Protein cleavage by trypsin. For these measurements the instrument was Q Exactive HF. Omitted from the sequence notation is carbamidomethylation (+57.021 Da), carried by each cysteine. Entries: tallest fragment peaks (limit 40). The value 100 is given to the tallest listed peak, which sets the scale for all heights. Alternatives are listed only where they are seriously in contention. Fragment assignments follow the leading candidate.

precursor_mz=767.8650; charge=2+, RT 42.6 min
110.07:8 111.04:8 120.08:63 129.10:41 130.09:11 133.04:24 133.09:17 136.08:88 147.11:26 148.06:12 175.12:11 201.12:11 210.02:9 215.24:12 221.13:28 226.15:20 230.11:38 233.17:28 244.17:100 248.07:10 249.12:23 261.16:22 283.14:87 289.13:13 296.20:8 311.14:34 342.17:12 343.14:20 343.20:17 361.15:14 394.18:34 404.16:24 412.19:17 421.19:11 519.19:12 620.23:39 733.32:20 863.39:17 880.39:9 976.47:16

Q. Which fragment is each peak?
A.
- y1, 147.11
- y2, 244.17
- y7, 863.39
- y8, 976.47
- b2, 311.14
- b3, 412.19
- y1-18, 129.10
- y1-17, 130.09
- y2-18, 226.15
- y3-17, 342.17
- b3-18, 394.18
- a2, 283.14
- internal-FT-28, 221.13
- internal-FT, 249.12
- internal-CK, 289.13
- internal-DCK, 404.16
- internal-DCKD, 519.19
- imm. F, 120.08
- imm. C(cam), 133.04
- imm. Y, 136.08

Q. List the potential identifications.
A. YFTFITDCKDPK [0.99]

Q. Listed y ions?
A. y1, y2, y7 and y8.

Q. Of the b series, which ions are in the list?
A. b2 and b3.